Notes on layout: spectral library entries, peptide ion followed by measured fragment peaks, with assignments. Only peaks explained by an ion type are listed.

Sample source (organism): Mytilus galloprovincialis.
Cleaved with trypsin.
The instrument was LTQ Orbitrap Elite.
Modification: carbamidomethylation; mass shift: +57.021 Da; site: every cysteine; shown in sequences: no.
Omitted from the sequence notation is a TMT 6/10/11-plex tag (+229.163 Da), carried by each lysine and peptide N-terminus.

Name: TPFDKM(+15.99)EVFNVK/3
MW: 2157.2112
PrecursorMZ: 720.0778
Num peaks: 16
120.081 4 immonium F
230.170 100 tag ion
303.223 24 a1
331.218 28 b1
376.275 27 y1
475.344 9 y2
547.345 7 a3
589.388 10 y3
662.366 4 a4
690.365 18 b4
736.454 16 y4
835.522 6 y5
947.533 3 y6-NH3
964.557 4 y6
1259.697 7 b7-CH4SO
1764.008 15 y11-CH4SO
Reliability: very strong

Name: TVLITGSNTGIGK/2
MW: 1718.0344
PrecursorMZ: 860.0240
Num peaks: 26
230.170 100 tag ion
303.223 22 a1
331.218 74 b1
376.275 14 y1
402.291 26 a2
412.276 6 b2-H2O
430.286 81 b2
433.297 44 y2
515.376 21 a3
543.370 93 b3
546.380 11 y3
603.401 27 y4
628.458 7 a4
656.454 29 b4
704.452 12 y5
757.504 11 b5
814.522 4 b6
818.490 9 y6
905.525 6 y7
945.515 5 y8-NH3
962.546 15 y8
1015.590 6 b8
1045.578 5 y9-H2O
1063.595 31 y9
1173.657 5 b10
1176.667 10 y10
Reliability: very strong

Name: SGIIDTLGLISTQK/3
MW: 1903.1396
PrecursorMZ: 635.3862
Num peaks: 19
143.118 7 internal GI-CO
171.112 5 internal GI
230.170 57 tag ion
374.224 12 b2
376.275 51 y1
459.311 17 a3
487.307 95 b3
504.334 30 y2
600.390 27 b4
605.382 26 y3
674.396 6 y4-H2O
692.413 85 y4
715.418 100 b5
788.466 13 y5-NH3
798.457 29 b6-H2O
805.492 16 y5
816.465 89 b6
929.542 21 b7
986.570 98 b8
Reliability: very strong